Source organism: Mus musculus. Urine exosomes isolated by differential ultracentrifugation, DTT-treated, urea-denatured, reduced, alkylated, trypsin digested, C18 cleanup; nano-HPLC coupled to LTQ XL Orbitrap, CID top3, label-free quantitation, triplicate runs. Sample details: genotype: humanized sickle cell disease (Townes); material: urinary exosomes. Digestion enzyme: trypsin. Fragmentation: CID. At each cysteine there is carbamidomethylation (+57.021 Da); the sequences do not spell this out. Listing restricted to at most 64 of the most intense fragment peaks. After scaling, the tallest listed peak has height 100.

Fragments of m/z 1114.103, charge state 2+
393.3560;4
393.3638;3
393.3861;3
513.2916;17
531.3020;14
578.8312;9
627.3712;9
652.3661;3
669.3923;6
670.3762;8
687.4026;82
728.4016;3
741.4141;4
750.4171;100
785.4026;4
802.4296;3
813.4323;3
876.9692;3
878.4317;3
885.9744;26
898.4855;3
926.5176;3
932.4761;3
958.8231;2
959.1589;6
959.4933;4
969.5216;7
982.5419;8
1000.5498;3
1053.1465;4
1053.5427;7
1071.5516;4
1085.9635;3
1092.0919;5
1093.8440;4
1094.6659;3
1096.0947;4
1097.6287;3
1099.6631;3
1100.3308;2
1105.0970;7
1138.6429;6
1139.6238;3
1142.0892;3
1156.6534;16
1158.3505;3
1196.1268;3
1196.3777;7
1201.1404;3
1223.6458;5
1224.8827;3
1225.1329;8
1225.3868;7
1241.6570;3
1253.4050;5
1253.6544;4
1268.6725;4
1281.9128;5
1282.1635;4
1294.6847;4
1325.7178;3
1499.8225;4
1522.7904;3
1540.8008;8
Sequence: LITEGVDTLEGLALDWIGRR
Assignment confidence: very likely
Molecular formula: C99H163N27O31
Monoisotopic mass: 2226.2008 Da
Explained intensity: 67%
Neutral mass: 2226.191 Da
Order not fixed by the main ion series: L1-E4, G5-D7, T8-E10, G11-L12, A13-L14, W16-R20
Peak annotations:
513.2916: internal WIGR
578.8312: y10++
670.3762: y5-NH3
687.4026: y5
741.4141: y13-H2O++
750.4171: y13++
785.4026: y6-NH3
802.4296: y6
876.9692: y16-H2O++
885.9744: y16++
898.4855: y7-NH3
969.5216: y8-NH3
1053.5427: b10-H2O
1071.5516: b10
1105.0970: p-H2O++
1138.6429: y10-H2O
1139.6238: y10-NH3
1156.6534: y10
1223.6458: b12-H2O
1241.6570: b12
1268.6725: y11-NH3
1294.6847: b13-H2O
1499.8225: y13
1522.7904: b15-H2O
1540.8008: b15